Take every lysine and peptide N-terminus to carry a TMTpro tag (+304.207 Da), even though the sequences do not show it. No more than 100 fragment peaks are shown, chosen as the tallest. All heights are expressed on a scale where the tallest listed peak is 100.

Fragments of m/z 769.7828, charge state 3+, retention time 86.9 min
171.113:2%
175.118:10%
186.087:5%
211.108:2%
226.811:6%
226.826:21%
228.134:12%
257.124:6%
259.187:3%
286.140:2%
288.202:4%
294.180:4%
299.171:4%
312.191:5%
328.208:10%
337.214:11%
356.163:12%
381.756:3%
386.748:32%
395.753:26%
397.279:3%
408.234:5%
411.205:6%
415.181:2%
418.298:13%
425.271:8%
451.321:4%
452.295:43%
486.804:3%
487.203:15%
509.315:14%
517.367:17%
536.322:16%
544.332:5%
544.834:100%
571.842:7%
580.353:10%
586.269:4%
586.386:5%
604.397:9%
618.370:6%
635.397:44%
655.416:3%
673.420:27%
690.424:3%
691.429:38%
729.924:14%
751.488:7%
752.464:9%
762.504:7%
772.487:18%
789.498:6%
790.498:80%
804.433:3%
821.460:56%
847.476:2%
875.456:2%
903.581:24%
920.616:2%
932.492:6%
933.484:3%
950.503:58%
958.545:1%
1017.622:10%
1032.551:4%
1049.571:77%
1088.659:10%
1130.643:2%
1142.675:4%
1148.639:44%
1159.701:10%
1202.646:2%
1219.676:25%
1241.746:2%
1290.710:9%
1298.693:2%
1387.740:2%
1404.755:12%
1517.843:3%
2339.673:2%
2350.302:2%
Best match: LVSSVLNAAVVEGEPIHLR (99%)
PTMs: only the fixed ones
Molecular formula: C97[13C]7H176N26[15N]2O30
Calculated monoisotopic mass: 2306.3283 Da
Error: -0.7 ppm
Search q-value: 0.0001
Observed mass: 2306.327 Da
Residues whose order the peaks leave open: G13-E14, P15-H17
What each peak is:
m/z 790.498: b5
m/z 1049.571: y9
m/z 950.503: y8
m/z 821.460: y7
m/z 635.397: y5
m/z 1148.639: y10
m/z 691.429: b4
m/z 673.420: b4-H2O
m/z 1219.676: y11
m/z 903.581: b6
m/z 772.487: b5-H2O
m/z 517.367: b2
m/z 418.298: b1
m/z 228.134: LN internal
m/z 1404.755: y13
m/z 1017.622: b7
m/z 175.118: y1
m/z 1088.659: b8
m/z 1159.701: b9
m/z 1290.710: y12
m/z 604.397: b3
m/z 762.504: a5
m/z 257.124: NAA internal
m/z 618.370: y5-NH3
m/z 932.492: y8-H2O
m/z 408.234: y3-NH3
m/z 586.386: b3-H2O
m/z 186.087: NA internal
m/z 288.202: y2
m/z 299.171: LNA internal
m/z 1032.551: y9-NH3
m/z 1142.675: b9-NH3
m/z 1517.843: y14
m/z 933.484: y8-NH3
m/z 804.433: y7-NH3
m/z 286.140: VEG internal
m/z 1202.646: y11-NH3
m/z 171.113: AV internal
m/z 1387.740: y13-NH3
m/z 415.181: VEGE internal
m/z 1241.746: b10-NH3

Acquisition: The protease here was trypsin. The peptides were measured on Orbitrap Fusion Lumos.